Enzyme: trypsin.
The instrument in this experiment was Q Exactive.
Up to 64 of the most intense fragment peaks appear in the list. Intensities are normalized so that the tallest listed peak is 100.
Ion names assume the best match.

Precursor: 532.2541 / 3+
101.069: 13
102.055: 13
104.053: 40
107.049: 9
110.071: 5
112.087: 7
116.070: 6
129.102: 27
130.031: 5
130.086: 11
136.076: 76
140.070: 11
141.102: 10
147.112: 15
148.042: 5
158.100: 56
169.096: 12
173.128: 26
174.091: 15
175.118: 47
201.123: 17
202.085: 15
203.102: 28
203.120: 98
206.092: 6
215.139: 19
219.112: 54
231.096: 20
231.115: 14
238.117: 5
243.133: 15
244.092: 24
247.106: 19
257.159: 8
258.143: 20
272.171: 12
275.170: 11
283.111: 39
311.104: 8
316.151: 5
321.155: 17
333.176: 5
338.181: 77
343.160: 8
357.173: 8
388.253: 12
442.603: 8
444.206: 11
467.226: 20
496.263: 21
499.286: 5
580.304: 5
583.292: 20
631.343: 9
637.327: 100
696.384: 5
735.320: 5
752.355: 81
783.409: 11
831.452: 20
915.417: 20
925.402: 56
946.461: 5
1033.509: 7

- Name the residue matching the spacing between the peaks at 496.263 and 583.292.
  For a gap of 87.029, the match is serine (S), with residue mass 87.032.

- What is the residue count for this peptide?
  Length: 14 residues.

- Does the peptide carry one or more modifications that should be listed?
  Negative.

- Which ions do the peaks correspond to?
  175.118  y_1 +R
496.263  y_4 +PSH
583.292  y_5 +S
696.384  y_6 +L
783.409  y_7 +S
946.461  y_8 +Y
1033.509  y_9 +S
231.096  b_2 +TE
203.102  a_2
102.055  imm(E)
110.071  imm(H)
112.087  imm(R-NH3)
136.076  imm(Y)

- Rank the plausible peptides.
  TEYPASYSLSPSHR, very strong
Probably co-isolated: M(+15.99)YDGIEYR [z=2] - b_2 311.104, y_2 338.181, y_3 467.226, y_4 580.304, y_5 637.327, y_6 752.355, y_7 915.417